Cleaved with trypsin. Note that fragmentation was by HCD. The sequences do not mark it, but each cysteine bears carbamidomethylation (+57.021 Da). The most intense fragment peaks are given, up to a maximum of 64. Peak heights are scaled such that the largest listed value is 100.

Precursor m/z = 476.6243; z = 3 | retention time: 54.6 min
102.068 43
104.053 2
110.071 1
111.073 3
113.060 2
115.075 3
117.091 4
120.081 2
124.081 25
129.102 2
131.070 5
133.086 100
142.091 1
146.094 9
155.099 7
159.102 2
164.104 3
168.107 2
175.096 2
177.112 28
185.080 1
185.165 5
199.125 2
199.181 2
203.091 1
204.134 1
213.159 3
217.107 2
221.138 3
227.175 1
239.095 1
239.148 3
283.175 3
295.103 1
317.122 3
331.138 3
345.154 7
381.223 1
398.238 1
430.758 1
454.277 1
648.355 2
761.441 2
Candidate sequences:
  GNAIVIVLGHHLGK (uncertain, 50%)
Measured neutral mass: 1426.851 Da
Assigned peaks:
102.068 43 n/a
104.053 2 n/a
110.071 1 immonium H
111.073 3 n/a
113.060 2 n/a
115.075 3 n/a
117.091 4 n/a
120.081 2 n/a
124.081 25 n/a
129.102 2 y1-H2O
131.070 5 n/a
133.086 100 n/a
142.091 1 n/a
146.094 9 n/a
155.099 7 n/a
159.102 2 n/a
164.104 3 n/a
168.107 2 n/a
175.096 2 n/a
177.112 28 n/a
185.080 1 n/a
185.165 5 n/a
199.125 2 n/a
199.181 2 n/a
203.091 1 n/a
204.134 1 y2
213.159 3 n/a
217.107 2 n/a
221.138 3 n/a
227.175 1 n/a
239.095 1 n/a
239.148 3 n/a
283.175 3 n/a
295.103 1 n/a
317.122 3 n/a
331.138 3 n/a
345.154 7 n/a
381.223 1 y7^2
398.238 1 n/a
430.758 1 y8^2
454.277 1 y4
648.355 2 y6
761.441 2 y7